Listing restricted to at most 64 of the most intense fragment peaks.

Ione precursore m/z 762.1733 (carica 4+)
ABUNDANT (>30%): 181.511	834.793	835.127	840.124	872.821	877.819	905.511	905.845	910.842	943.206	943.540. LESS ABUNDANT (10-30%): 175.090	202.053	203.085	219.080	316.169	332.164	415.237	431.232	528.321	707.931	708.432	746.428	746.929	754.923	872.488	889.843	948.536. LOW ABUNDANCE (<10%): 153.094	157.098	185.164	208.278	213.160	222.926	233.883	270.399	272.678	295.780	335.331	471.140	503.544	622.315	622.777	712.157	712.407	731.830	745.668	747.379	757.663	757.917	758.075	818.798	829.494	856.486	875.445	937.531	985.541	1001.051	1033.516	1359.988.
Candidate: AM(ox)IVLPTFRPMDKDFSAVVRPLLGTVR
Confidence in the match: likely
Alternatives: AMIVLPTFRPM(ox)DKDFSAVVRPLLGTVR - long shot
Same sequence; the site is what is uncertain.
Protein: Heterokaryon incompatibility domain-containing protein (CHLRE_05g245500v5, A0A2K3DS71)
Protein positions: 621-647
Precursor neutral mass: 3044.664 Da
Peak identities for the first candidate: 943.54 is y(25)^3+ isotope | 835.13 is y(22)^3+ isotope | 905.85 is y(24)^3+ isotope | 872.82 is y(23)^3+ isotope | 943.21 is y(25)^3+ | 834.79 is y(22)^3+ | 905.51 is y(24)^3+ | 219.08 is b(2) | 872.49 is y(23)^3+ | 332.16 is b(3) | 431.23 is b(4) | 708.43 is y(13)^2+ isotope | 707.93 is y(13)^2+ | 1001.05 is y(18)^2+ | 829.49 is y(15)^2+ | 757.92 is p-NH3^4+

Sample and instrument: The sample derives from Chlamydomonas reinhardtii. Recorded for this sample: strain: CC-4422 (dhc1b-3, mt+); genotype: dhc1b-3 temperature-sensitive dynein-2 heavy chain mutant; material: cilia; treatment: 34 °C for 10 hours, in situ DSSO cross-linking; medium: Tris-acetate-phosphate (TAP); extract: DSSO cross-linked peptides, size exclusion chromatography fraction; fraction: SEC A4. Digest: trypsin. Note that the instrument was Orbitrap Eclipse.